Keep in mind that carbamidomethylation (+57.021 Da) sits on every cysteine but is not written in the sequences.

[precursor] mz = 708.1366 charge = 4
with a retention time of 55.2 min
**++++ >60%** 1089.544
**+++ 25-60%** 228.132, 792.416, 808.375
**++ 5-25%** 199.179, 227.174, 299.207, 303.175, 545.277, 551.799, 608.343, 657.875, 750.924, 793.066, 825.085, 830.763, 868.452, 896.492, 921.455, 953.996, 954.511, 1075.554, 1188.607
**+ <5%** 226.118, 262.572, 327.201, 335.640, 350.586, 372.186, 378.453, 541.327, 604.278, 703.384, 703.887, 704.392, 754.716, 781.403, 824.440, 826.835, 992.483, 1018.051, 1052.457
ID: ILLNPQDKDGSFSVVITGLRKEDAGR selected as M+1, leaning, 65% or ILLNPQ[+0.9840]DKDGSFSVVITGLRKEDAGR, doubtful, 20% or something unlisted, doubtful, 15%
Neutral mass: 2828.517 Da (M+1 peak)
What each peak is under the best match: 199.179 (a2); 227.174 (b2); 303.175 (y3); 372.186 (int(QDK)); 551.799 (y10(2+)); 608.343 (y11(2+)); 657.875 (y12(2+)); 703.384 (precursor-H2O(4+)); 750.924 (y14(2+)); 792.416 (y22(3+)); 896.492 (y17(2+)); 953.996 (y18(2+)); 1018.051 (y19(2+)); 1075.554 (y20(2+))

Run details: The sample is from Homo sapiens. Peptides were produced with trypsin as the protease. Frag. method: HCD.